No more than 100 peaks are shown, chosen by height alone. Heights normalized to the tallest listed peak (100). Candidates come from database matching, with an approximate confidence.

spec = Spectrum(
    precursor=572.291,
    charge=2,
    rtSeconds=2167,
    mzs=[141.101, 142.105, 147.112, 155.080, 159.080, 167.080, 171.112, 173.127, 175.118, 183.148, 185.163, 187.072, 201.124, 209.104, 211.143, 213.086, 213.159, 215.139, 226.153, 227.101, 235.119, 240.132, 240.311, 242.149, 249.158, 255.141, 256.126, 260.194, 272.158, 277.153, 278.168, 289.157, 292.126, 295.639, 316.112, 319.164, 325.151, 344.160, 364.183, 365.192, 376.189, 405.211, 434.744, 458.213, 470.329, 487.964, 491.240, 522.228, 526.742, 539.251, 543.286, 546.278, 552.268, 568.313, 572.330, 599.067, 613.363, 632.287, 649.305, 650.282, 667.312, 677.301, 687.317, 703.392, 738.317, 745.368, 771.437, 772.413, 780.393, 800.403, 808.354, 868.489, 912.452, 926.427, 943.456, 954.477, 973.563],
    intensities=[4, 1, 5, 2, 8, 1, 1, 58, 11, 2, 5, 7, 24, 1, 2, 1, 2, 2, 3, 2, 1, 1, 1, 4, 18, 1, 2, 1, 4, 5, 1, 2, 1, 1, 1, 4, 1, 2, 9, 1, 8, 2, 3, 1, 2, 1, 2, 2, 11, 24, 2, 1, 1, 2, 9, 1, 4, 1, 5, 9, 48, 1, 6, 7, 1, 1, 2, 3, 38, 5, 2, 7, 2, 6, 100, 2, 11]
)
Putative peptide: TVYLQYSNR
Confidence: 50%
Alternatives: TVYIQYSNR (50%)
Observed mass: 1142.567 Da
Assigned peaks under the best match: y7 943.456, a2 173.127, y5 667.312, y6 780.393, y4 539.251, b2 201.124, internal YL-CO 249.158, y1 175.118, b3 364.183, y5-NH3 650.282, y3 376.189, y7-NH3 926.427, y5-H2O 649.305, internal YL 277.153, internal LQ 242.149, internal YLQ 405.211, y2 289.157, y4-NH3 522.228, internal QY 292.126, y5-H2O^2 325.151

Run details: Sample species: Arabidopsis thaliana. Digestion of the proteins employed trypsin.